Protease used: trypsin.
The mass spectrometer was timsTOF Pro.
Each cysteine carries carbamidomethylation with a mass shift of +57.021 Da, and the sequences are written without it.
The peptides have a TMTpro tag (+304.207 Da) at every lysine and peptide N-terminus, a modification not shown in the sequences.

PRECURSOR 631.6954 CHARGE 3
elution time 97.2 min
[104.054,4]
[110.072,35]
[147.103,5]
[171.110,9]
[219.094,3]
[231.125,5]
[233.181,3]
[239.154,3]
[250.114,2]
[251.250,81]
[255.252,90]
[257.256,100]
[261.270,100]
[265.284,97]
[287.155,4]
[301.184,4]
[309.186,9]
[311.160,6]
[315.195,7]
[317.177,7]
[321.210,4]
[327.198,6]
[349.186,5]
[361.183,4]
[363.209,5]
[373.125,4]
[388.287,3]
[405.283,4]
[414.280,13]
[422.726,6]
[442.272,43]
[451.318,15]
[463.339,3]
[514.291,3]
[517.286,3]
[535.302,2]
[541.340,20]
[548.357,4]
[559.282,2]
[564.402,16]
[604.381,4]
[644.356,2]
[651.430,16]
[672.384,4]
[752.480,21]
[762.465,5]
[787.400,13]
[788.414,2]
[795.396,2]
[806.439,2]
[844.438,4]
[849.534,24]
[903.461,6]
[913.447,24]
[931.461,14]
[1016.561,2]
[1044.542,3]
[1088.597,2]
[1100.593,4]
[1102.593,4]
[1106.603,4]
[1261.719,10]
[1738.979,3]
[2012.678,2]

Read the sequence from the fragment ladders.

A neutral mass of 1892.064 Da follows from the precursor at m/z 631.6954 with charge 3+.

y series | from C-terminus | start H2O + H+ (19.018):
y1 451.318: +432.300 = K(+304.21)
y2 564.402: +113.084 = L/I
y3 651.430: +87.028 = S
y4 752.480: +101.050 = T
y5 849.534: +97.054 = P
Mass difference, last y ion to MH+: 1043.54 = a gap that this step does not resolve

b series | from N-terminus | start H+ (1.007):
b1 442.272: +441.265 = H with the terminal +304.21
b2 541.340: +99.068 = V
b3 672.384: +131.044 = M
b4 787.400: +115.016 = D
b6 931.461: +144.061 = perhaps G + S (order unknown)
b7 1044.542: +113.081 = L/I

What the steps support is HVMD[144.061]LPTSLK; they leave the rest open. L = Leu or Ile.

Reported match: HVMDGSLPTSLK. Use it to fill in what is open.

GS weighs 144.053, for the gap of 144.061.
Total: 1892.069 Da calculated, 1892.064 Da from the precursor.

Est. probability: 99%
Matched peaks: b1 = 442.27, imm H = 110.07, y5 = 849.53, b6-18 = 913.45, y4 = 752.48, b2 = 541.34, y2 = 564.40, y3 = 651.43, y1 = 451.32, b6 = 931.46, a1 = 414.28, b4 = 787.40, a6 = 903.46, b3 = 672.38, imm M = 104.05, b7 = 1044.54